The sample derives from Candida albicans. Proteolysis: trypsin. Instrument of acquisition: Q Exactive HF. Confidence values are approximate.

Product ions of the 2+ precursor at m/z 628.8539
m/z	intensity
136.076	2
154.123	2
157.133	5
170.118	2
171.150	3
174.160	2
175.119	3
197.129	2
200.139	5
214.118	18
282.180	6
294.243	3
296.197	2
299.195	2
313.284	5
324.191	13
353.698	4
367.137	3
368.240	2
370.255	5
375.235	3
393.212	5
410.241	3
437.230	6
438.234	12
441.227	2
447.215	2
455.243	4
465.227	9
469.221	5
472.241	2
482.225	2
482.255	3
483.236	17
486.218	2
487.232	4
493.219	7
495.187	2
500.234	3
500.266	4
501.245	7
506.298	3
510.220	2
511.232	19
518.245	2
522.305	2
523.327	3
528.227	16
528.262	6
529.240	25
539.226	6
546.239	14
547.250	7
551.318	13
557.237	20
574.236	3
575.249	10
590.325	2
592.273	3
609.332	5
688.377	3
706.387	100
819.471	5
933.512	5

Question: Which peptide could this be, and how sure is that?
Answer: {"[Gln->pyro-Glu]-QIVNIPSFTVR": "confident"}

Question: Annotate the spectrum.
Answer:
* 175.119 = y1
* 375.235 = y3
* 522.305 = y4
* 609.332 = y5
* 706.387 = y6
* 353.698 = y6^2
* 819.471 = y7
* 410.241 = y7^2
* 933.512 = y8
* 324.191 = b3
* 438.234 = b4
* 551.318 = b5
* 688.377 = y6-H2O
* 197.129 = a2
* 296.197 = a3
* 523.327 = a5

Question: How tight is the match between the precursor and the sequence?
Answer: Taking 628.8535 as the calculated m/z, the error equals +0.6 ppm.

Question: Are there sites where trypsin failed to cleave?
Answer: Count: 0.

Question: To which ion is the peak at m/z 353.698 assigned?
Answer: The m/z 353.698 peak is y6^2, meaning the last 6 residues (PSFTVR), charge 2+.